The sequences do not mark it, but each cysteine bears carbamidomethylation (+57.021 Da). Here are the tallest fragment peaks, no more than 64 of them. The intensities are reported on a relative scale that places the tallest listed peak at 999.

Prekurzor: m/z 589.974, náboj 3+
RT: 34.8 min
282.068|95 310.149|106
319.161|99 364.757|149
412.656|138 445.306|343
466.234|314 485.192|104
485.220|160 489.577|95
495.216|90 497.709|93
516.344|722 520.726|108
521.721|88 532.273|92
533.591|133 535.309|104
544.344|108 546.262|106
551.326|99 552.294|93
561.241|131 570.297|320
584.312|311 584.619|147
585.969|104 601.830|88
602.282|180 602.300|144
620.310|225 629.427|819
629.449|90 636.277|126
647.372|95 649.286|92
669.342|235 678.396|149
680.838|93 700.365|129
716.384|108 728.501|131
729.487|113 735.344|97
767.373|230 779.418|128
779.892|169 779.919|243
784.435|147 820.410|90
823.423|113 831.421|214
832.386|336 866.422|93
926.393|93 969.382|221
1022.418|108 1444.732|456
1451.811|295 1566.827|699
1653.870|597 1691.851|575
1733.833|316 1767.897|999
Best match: NSDGTHLDEAVLALGKK [very high]
PTMs: none; Share of listed intensity explained: 43%; Backbone bonds with an ion: 9 of 16; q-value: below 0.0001; Neutral mass: 1766.900 Da
Annotation: y4 = 445.306, y5 = 516.344, y6 = 629.427, y7 = 728.501, y7++ = 364.757, y12++ = 647.372, y14 = 1451.811, y15 = 1566.827, y16 = 1653.870, b9 = 969.382, b9++ = 485.192, b10-H2O = 1022.418, b11-H2O++ = 561.241, parent-NH3+++ = 584.312, parent = 1767.897, internal HLDE = 495.216

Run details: Digest: trypsin.